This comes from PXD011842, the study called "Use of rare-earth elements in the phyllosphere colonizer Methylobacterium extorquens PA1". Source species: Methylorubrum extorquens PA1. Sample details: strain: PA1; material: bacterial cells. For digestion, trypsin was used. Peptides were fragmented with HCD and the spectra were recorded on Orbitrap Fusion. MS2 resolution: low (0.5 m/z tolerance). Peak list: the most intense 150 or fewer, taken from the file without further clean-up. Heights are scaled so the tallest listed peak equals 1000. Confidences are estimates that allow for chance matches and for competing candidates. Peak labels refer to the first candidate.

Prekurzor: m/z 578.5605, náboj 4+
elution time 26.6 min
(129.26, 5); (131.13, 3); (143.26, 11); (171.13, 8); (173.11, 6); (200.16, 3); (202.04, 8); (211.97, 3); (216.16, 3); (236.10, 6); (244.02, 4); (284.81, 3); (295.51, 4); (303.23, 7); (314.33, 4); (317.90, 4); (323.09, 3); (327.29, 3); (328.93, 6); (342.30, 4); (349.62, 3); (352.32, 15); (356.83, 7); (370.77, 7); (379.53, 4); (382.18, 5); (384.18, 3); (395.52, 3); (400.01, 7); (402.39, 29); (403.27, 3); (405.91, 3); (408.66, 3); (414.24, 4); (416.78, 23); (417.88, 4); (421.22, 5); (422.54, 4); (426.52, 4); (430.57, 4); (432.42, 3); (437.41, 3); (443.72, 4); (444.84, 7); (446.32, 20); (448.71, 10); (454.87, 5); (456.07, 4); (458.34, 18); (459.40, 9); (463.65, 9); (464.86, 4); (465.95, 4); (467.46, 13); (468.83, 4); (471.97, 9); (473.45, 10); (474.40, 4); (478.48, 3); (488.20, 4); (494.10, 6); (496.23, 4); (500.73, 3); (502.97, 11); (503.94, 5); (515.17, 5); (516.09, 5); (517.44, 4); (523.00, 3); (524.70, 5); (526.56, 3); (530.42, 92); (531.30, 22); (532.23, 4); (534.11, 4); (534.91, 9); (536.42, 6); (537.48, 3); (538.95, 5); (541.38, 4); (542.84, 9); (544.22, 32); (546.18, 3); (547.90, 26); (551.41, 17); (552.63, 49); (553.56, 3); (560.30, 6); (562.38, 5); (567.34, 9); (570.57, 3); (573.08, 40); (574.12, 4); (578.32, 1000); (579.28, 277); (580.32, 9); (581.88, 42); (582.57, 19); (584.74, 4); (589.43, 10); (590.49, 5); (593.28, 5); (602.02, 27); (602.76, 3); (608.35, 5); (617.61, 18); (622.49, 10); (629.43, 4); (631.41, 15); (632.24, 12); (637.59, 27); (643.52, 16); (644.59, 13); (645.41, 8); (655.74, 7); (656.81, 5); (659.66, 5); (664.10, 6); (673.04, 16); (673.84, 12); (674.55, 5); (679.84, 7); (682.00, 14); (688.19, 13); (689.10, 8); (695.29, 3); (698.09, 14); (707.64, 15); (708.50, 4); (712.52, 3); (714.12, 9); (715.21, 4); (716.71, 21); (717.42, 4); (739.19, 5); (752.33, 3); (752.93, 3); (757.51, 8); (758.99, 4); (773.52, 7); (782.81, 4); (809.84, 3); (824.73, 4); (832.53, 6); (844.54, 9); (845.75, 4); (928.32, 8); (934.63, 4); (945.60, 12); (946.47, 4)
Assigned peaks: 530.42 y5; 402.39 y3; 602.02 y12 2+; 637.59 y13 2+; 531.30 y5 iso1; 458.34 b4; 551.41 y11 2+; 643.52 y6; 688.19 y14 2+; 945.60 y9; 473.45 y4; 844.54 y8; 757.51 y7; 303.23 y2; 946.47 y9 iso1; 474.40 y4 iso1; 403.27 y3 iso1
Peptide: (+57.02)-AVMVVHNETATGVTSNIGAVRK
Reliability: low